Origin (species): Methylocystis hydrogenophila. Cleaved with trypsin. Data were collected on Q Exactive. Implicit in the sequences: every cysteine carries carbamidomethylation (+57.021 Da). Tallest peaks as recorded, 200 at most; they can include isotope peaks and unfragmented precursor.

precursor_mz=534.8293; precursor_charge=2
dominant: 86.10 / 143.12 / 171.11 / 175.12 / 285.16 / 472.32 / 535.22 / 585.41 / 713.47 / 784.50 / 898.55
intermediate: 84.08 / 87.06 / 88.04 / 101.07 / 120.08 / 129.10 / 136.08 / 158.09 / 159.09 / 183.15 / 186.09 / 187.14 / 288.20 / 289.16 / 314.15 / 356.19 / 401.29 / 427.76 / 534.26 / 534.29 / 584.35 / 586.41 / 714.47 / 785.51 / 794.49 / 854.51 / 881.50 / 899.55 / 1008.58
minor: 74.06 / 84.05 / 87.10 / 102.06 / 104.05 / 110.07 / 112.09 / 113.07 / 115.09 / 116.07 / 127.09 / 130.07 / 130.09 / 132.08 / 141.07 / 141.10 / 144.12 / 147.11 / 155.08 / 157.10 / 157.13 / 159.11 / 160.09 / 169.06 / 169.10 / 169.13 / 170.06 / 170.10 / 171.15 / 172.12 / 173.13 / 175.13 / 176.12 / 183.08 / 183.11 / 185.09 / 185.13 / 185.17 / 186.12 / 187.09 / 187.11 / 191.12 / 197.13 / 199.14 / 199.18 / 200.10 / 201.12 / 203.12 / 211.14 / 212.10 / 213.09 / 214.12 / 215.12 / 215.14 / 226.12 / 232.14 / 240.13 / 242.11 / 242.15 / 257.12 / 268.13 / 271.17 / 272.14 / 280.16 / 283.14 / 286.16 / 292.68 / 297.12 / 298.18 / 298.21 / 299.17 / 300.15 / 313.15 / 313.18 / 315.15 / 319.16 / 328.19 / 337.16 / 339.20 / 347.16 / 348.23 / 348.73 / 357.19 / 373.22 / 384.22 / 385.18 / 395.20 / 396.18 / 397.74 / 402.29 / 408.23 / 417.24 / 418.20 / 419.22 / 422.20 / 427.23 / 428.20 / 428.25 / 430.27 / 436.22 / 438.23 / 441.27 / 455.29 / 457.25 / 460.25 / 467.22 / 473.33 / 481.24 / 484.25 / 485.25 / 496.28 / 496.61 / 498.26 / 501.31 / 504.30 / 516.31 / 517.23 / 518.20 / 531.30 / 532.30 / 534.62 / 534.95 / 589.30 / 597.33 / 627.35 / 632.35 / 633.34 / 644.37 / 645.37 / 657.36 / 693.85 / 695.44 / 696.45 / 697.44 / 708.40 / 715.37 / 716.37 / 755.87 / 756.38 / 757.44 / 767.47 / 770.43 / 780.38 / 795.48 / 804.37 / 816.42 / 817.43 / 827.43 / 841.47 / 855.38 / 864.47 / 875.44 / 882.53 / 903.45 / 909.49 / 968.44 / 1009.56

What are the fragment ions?
175.12 y1 +R, 288.20 y2 +L, 401.29 y3 +I, 472.32 y4 +A, 585.41 y5 +L, 713.47 y6 +Q, 784.50 y7 +A, 898.55 y8 +N, 171.11 b2 +AV, 285.16 b3 +N, 356.19 b4 +A, 484.25 b5 +Q, 158.09 y1-NH3, 271.17 y2-NH3, 455.29 y4-NH3, 696.45 y6-NH3, 268.13 b3-NH3, 143.12 a2, 328.19 a4, 157.13 internal-LA-CO, 185.13 internal-LA, 186.09 internal-NA, 186.12 internal-VN-CO, 200.10 internal-AQ, 214.12 internal-VN, 242.15 internal-QL, 298.21 internal-LAI, 313.18 internal-AQL, 314.15 internal-NAQ, 84.05 Q-NH3 immonium, 86.10 L/I immonium, 87.06 N immonium, 101.07 Q immonium, 112.09 R-NH3 immonium, 87.10 L/I immonium+i, 144.12 a2+i, 172.12 b2+i, 176.12 y1+i, 187.09 internal-NA+i, 286.16 b3+i, 315.15 internal-NAQ+i, 473.33 y4+i, 485.25 b5+i, 586.41 y5+i, 714.47 y6+i, 785.51 y7+i, 899.55 y8+i

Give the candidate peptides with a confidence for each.
AVNAQLAILR 0.99

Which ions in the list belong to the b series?
b2, b3, b4 and b5.